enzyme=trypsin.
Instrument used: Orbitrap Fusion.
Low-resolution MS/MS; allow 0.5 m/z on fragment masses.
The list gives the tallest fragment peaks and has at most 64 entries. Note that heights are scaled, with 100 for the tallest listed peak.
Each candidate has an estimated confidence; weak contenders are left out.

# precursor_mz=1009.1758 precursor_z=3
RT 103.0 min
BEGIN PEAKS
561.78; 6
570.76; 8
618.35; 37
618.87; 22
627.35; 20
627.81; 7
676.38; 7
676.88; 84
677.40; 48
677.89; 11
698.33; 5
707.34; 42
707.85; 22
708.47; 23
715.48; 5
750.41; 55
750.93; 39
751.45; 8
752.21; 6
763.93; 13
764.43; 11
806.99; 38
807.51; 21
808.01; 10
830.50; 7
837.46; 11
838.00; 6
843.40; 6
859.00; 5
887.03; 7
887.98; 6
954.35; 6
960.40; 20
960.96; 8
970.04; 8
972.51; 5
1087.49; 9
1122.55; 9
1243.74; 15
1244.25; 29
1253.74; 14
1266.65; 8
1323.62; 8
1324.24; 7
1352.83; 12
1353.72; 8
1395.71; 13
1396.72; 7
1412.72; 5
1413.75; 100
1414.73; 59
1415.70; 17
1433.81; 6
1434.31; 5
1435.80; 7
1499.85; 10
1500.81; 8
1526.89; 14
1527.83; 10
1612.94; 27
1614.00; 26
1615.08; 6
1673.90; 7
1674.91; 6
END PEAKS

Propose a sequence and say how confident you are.
[+304.2071]-AQGFTEDSIVFLPQTDK[+304.2071]C[+57.0215]MTE [99%]

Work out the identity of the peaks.
676.88 is b10++ | 707.34 is y9++ | 750.41 is b11++ | 763.93 is y10++ | 806.99 is b12++ | 837.46 is y11++ | 887.03 is y12++ | 970.04 is b15++ | 972.51 is y5 | 1087.49 is y6 | 1122.55 is b8-H2O | 1243.74 is b17++ | 1253.74 is b9 | 1323.62 is b18++ | 1352.83 is b10 | 1353.72 is b10 isotope | 1395.71 is y9-H2O | 1413.75 is y9 | 1414.73 is y9 isotope | 1499.85 is b11 | 1500.81 is b11 isotope | 1526.89 is y10 | 1527.83 is y10 isotope | 1612.94 is b12 | 1614.00 is b12 isotope | 1673.90 is y11 | 1674.91 is y11 isotope

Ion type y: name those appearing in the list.
y5, y6, y9, y10, y11 and y12.

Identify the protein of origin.
Prostaglandin-H2 D-isomerase (EGK_07166, G7NEV6), residues 202 to 222; it is shared, with other genes numbering 1.